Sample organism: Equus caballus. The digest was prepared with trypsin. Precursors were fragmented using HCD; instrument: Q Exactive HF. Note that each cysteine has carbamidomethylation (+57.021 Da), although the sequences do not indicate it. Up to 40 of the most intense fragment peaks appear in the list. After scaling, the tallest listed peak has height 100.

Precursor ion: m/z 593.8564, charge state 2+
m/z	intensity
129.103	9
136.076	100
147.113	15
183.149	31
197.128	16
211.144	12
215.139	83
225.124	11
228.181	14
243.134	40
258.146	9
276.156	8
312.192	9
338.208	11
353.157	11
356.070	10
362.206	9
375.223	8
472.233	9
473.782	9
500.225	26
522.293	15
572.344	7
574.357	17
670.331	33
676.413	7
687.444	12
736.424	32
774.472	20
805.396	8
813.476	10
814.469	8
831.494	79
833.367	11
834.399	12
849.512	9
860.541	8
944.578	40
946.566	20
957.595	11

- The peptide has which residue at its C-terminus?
  That is lysine (K).

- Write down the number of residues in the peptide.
  11 amino acid residues.

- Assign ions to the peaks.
  215.14,a2
831.49,y8
944.58,y9
243.13,b2
774.47,y7
574.36,y5
147.11,y1
687.44,y6
225.12,b2-18
338.21,b3-18
813.48,y8-18
129.10,y1-18
258.15,LGS internal
814.47,y8-17

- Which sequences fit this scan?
  1. ELLGSINSLLK [99%]

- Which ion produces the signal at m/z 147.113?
  The identity of the m/z 147.113 peak is y1: the last residue (K), charge 1+.